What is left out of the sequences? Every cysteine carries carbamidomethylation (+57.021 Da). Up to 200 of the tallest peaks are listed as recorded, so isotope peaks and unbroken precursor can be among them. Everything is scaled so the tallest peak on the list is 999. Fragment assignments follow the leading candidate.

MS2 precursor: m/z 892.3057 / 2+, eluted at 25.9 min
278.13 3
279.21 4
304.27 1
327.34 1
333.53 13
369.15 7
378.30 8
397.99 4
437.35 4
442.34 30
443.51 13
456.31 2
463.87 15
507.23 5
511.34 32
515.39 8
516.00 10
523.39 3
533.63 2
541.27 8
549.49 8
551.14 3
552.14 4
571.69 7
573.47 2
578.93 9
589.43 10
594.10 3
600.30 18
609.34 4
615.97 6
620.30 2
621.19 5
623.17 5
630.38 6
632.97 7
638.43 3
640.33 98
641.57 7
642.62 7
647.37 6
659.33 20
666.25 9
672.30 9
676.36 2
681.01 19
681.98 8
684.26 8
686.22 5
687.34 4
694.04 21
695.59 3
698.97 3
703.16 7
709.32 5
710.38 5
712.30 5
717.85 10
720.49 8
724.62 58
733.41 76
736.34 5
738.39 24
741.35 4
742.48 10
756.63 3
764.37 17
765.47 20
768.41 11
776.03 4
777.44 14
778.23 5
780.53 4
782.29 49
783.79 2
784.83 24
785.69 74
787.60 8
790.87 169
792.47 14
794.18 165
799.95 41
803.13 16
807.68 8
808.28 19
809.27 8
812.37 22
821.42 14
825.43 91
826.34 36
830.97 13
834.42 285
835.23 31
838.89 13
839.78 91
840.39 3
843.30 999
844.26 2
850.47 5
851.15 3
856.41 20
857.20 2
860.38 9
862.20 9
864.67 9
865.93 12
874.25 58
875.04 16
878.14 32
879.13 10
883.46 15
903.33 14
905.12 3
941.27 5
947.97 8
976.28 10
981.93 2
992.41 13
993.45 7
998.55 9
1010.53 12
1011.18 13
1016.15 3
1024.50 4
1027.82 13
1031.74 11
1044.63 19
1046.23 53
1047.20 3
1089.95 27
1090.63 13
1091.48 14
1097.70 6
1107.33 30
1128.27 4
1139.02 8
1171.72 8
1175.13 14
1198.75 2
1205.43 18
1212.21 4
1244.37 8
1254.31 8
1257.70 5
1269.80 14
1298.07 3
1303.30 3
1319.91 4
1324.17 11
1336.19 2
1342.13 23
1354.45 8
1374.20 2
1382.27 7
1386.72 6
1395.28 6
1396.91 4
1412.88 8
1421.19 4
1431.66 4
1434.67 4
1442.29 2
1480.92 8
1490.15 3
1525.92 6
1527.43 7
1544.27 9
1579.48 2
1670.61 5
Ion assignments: 694.04 = y6, 1046.23 = y9 +S(+79.97)AN, 1342.13 = y11 +S(+79.97)E, 442.34 = b4, 738.39 = b6 +S(+79.97)E, 782.29 = b13^2, 839.78 = b14^2 +D, 511.34 = b5-H3PO4, 640.33 = b6-H3PO4, 878.14 = b8-H3PO4, 1107.33 = b10-H3PO4, 733.41 = b13-H3PO4^2, 790.87 = b14-H3PO4^2, 843.30 = parent-H3PO4^2, 879.13 = b8-H3PO4+i, 1047.20 = y9+i
Ranked matches:
* TRLAS(+79.97)ES(+79.97)ANDDNEDS (confidence 0.90)
* T(+79.97)RLASES(+79.97)ANDDNEDS (confidence 0.10)
Positional isomers that this scan does not fully resolve.
Molecular formula: C61H100N20O38P2 | Calculated mass: 1782.5983 Da | Precursor mass error: -0.8 ppm | Explained intensity: 47% | Backbone bonds with an ion: 5 of 14 | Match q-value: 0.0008 | From protein: Hepatoma-derived growth factor-related protein 2 (Hdgfl2, Q3UMU9) | Protein positions: 655-669 | Precursor neutral mass: 1782.597 Da | Order not fixed by the main ion series: T1-A4, S5-E6, S7-N9, D10-E13

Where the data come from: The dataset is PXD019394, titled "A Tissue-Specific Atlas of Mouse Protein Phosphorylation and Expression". The sample was taken from Mus musculus. The sample: run type: fraction series; material: testis; extract: phosphopeptides, SCX-IMAC enrichment; fraction: 5. Proteolysis: trypsin. Note that the data were acquired on LTQ Orbitrap with CID fragmentation. Fragment masses are of low resolution, good to about 0.5 m/z.